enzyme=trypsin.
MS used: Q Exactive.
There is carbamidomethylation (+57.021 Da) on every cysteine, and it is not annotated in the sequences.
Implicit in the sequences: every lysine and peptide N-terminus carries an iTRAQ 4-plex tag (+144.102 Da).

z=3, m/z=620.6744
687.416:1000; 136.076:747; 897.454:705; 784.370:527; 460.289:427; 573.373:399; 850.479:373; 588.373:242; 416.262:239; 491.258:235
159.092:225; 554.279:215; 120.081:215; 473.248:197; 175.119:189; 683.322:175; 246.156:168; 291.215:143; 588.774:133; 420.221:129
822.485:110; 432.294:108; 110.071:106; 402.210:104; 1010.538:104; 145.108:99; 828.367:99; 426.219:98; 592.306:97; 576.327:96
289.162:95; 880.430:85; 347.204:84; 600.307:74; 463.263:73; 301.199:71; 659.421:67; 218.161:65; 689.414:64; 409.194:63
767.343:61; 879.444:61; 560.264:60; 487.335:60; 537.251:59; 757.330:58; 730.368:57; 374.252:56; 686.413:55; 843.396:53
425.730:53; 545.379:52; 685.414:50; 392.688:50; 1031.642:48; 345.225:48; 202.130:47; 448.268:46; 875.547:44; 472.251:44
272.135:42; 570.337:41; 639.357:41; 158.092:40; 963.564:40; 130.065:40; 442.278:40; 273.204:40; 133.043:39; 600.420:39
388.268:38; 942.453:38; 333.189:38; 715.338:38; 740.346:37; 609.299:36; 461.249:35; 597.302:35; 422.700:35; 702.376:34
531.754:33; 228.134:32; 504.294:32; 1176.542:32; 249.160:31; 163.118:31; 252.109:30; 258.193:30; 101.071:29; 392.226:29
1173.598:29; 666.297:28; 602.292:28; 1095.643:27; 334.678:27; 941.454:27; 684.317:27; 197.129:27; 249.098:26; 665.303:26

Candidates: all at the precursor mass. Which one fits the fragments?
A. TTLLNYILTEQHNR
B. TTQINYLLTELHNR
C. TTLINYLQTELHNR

A
Matches (b and y ions) = 17 for A, 6 for B and 14 for C.

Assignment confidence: almost certain
Annotation: 101.071 imm Q, 110.071 imm H, 136.076 imm Y, 145.108 tag ion, 158.092 y1-NH3, 175.119 y1, 218.161 a1, 228.134 internal LN, 246.156 b1, 252.109 internal HN, 272.135 y2-NH3, 289.162 y2, 347.204 b2, 392.688 y6++, 409.194 y3-NH3, 426.219 y3, 432.294 a3, 442.278 b3-H2O, 460.289 b3, 537.251 y4-NH3, 545.379 a4, 554.279 y4, 573.373 b4, 659.421 a5, 666.297 y5-NH3, 683.322 y5, 687.416 b5, 767.343 y6-NH3, 784.370 y6, 822.485 a6, 850.479 b6, 879.444 y7-H2O, 880.430 y7-NH3, 897.454 y7, 963.564 b7, 1010.538 y8, 1173.598 y9